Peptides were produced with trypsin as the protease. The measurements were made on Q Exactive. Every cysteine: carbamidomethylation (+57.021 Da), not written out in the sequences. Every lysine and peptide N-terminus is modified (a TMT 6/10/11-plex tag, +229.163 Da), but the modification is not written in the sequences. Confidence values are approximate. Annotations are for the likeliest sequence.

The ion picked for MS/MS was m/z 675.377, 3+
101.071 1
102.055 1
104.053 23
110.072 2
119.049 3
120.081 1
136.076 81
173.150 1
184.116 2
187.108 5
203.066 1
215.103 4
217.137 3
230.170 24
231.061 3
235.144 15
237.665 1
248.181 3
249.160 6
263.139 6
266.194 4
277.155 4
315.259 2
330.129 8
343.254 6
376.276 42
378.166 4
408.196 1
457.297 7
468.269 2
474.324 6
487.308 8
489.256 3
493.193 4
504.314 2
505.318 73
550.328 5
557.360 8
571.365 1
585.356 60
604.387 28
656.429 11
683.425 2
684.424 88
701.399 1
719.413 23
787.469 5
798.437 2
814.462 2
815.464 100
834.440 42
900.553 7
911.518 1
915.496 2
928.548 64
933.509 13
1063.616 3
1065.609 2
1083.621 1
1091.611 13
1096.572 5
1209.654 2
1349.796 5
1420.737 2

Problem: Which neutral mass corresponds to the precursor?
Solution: Computed: 2023.109 Da. Method: (m/z − 1.00728) × 3.

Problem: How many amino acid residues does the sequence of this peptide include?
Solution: Number of residues: 13.

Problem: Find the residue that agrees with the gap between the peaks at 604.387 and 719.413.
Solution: That is a gap of 115.026, so it matches aspartate (D) (residue mass 115.027).

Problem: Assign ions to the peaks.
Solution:
376.276 → y1
505.318 → y2
604.387 → y3
719.413 → y4
834.440 → y5
933.509 → y6
1096.572 → y7
1209.654 → y8
343.254 → b1
457.297 → b2
585.356 → b3
684.424 → b4
815.464 → b5
928.548 → b6
1091.611 → b7
1420.737 → b10
487.308 → y2-H2O
701.399 → y4-H2O
915.496 → y6-H2O
798.437 → b5-NH3
911.518 → b6-NH3
315.259 → a1
557.360 → a3
656.429 → a4
787.469 → a5
900.553 → a6
1063.616 → a7
187.108 → VD-CO internal
203.066 → DD-CO internal
215.103 → VD internal
231.061 → DD internal
235.144 → YV-CO internal
249.160 → LY-CO internal
263.139 → YV internal
277.155 → LY internal
330.129 → VDD internal
378.166 → YVD internal
408.196 → MLY internal
493.193 → YVDD internal
101.071 → immonium Q
102.055 → immonium E
104.053 → immonium M
136.076 → immonium Y
230.170 → whole tag

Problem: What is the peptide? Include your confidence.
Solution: LNQVMLYVDDVEK
Posterior probability: 0.99

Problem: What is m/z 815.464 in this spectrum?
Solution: The signal at m/z 815.464 corresponds to b5, namely the first 5 residues (LNQVM), charge 1+.

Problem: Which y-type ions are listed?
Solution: y1, y2, y3, y4, y5, y6, y7 and y8.

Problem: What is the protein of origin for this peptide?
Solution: Glyoxalase/bleomycin resistance protein/dioxygenase superfamily protein (NCTC6133_02020, A0A380DT34), residues 4 to 16; the same sequence is also encoded elsewhere (other genes: 8).